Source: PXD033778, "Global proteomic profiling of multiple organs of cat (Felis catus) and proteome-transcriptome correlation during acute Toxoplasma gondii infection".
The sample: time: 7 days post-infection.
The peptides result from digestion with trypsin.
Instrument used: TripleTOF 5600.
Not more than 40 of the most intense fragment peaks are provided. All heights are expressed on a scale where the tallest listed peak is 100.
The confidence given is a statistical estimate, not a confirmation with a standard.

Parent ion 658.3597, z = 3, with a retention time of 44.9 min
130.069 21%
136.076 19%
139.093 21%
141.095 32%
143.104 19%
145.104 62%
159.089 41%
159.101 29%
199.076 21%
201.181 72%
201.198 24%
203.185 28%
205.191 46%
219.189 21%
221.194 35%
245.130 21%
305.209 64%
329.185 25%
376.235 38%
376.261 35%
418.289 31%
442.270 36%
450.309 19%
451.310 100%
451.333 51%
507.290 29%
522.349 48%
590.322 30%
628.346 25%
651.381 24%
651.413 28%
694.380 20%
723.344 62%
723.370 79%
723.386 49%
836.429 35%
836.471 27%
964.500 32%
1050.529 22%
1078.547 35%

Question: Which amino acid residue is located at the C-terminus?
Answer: Lysine, i.e. K.

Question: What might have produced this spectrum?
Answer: (+304.21)-AMTDLQNMLEAK(+304.21)
Estimated confidence: 99%

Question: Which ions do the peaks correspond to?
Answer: y1+ (451.310); b4+ (723.370); intact tag (305.209); y2+ (522.349); b7+ (1078.547); b5+ (836.429); b6+ (964.500); b3-H2O+ (590.322); b2+ (507.290)